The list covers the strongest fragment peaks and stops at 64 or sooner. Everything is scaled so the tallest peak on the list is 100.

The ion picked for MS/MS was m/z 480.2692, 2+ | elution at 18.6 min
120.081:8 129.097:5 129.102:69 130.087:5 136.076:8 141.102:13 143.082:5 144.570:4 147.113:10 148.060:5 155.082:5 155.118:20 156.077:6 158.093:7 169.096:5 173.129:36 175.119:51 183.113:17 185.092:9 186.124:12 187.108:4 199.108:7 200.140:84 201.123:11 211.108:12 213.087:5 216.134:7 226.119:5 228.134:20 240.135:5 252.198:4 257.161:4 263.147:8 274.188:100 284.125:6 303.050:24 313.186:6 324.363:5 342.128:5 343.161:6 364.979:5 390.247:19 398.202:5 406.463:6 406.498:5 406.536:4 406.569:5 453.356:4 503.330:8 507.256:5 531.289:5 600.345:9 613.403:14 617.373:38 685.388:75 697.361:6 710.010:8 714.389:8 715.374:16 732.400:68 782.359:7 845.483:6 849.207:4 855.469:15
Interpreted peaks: 158.093 y1-NH3, 175.119 y1, 200.140 a2, 211.108 b2-NH3, 228.134 b2, 343.161 b3, 390.247 y3, 503.330 y4, 600.345 y5-NH3, 617.373 y5, 714.389 y6-H2O, 715.374 y6-NH3, 732.400 y6, 845.483 y7
Possible peptides:
1. NLDNISKR | near certain
Elemental formula: C39H70N14O14
Error: +4.4 ppm
Cleavages seen: 6 of 7
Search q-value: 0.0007
Species: Homo sapiens
Observed mass: 958.524 Da
Residues whose order the peaks leave open: S6-K7

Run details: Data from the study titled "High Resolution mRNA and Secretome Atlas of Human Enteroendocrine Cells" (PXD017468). Taxon: Homo sapiens. Experimental condition: material: organoid conditioned medium; treatment: forskolin; dose: 10 µM; time: 24 h secretion after 5 days differentiation; extract: 10 kDa filtrate, endogenous peptides. The digestion used trypsin. Acquisition: HCD on Q Exactive HF.